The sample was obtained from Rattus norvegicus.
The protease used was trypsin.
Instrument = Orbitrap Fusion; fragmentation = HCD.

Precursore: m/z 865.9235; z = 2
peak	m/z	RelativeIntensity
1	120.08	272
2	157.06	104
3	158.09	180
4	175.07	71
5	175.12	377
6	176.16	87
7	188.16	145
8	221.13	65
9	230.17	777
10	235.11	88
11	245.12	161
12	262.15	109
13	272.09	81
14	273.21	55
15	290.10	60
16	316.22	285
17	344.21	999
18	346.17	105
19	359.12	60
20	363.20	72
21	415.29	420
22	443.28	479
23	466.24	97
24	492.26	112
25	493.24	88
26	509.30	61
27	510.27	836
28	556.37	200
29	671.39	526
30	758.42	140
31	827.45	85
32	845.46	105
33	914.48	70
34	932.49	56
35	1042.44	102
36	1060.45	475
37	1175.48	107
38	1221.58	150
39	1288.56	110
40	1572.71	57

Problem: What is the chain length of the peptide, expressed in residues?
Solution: 14 residues.

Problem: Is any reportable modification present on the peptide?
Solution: Yes, this peptide carries a TMT 6/10/11-plex tag on the N-terminus.

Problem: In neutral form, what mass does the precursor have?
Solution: 1729.832 Da, obtained as 2 × (m/z − 1.00728).

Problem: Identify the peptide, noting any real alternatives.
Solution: (tmt)-NVLDSSSSSDFTSR
Posterior probability: 0.99

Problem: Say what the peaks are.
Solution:
y1	175.12
y2	262.15
y3	363.20
y4	510.27
y10	1060.45
y11	1175.48
y12	1288.56
b1	344.21
b2	443.28
b3	556.37
b4	671.39
b5	758.42
b6	845.46
b7	932.49
b10	1221.58
y1-NH3	158.09
y2-NH3	245.12
y3-NH3	346.17
y4-H2O	492.26
y4-NH3	493.24
y10-H2O	1042.44
b6-H2O	827.45
b7-H2O	914.48
a1	316.22
a2	415.29
int(SS-H2O)	157.06
int(SS)	175.07
int(DSS-H2O)	272.09
int(DSS)	290.10
immonium F	120.08
intact tag	230.17

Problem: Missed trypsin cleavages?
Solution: No missed cleavages.